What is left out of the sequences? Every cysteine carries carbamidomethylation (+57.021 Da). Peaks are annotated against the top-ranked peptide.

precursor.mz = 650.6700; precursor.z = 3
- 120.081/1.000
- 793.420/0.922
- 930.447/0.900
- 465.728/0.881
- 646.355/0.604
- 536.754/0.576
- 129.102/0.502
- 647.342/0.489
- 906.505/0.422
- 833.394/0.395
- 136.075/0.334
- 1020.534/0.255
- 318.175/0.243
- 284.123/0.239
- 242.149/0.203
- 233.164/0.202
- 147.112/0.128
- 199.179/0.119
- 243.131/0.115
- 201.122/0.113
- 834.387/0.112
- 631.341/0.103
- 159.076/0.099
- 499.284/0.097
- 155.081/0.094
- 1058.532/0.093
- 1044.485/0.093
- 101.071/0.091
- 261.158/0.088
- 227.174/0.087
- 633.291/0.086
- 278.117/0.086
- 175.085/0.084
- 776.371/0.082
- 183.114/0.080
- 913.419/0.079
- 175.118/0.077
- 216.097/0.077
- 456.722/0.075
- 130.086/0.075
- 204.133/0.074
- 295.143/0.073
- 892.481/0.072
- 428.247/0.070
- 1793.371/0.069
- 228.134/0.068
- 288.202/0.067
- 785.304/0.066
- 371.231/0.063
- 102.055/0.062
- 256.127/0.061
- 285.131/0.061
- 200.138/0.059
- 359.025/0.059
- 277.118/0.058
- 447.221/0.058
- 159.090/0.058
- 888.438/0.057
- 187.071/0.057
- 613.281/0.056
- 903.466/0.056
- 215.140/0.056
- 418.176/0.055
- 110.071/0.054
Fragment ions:
imm. F	120.08
b7	793.42
y9	930.45
y9(2+)	465.73
b6	646.36
y1-18	129.10
y6	647.34
b8	906.51
y8	833.39
b9	1020.53
y3	318.18
PGE internal	284.12
y1	147.11
EL internal	243.13
SL internal	201.12
GE-28 internal	159.08
b5	499.28
PG internal	155.08
y10	1044.49
y2	261.16
y7	776.37
SL-18 internal	183.11
y9-17	913.42
y9-18(2+)	456.72
y1-17	130.09
FF internal	295.14
b4	428.25
LN internal	228.13
imm. E	102.06
LN-28 internal	200.14
y4	447.22
GE internal	187.07
PGESLE internal	613.28
EL-28 internal	215.14
Leading candidate: KGELAFFLNPGESLEGNK, 99%
Intensity explained: 73%; Source protein: Major vault protein alpha (mvpA, P34118); Protein positions: 303-320; Protein's organism: Dictyostelium discoideum; Neutral mass: 1948.988 Da; Order not fixed by the main ion series: K1-L4, S13-L14

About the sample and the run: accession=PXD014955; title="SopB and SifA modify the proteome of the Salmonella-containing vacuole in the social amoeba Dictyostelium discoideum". Species in the dataset: Dictyostelium discoideum and Salmonella enterica subsp. enterica serovar Typhimurium str. 14028S. Sample conditions: fraction: gel slice 2. Proteins were digested with trypsin. The measurements used Q Exactive as the mass spectrometer and HCD for fragmentation.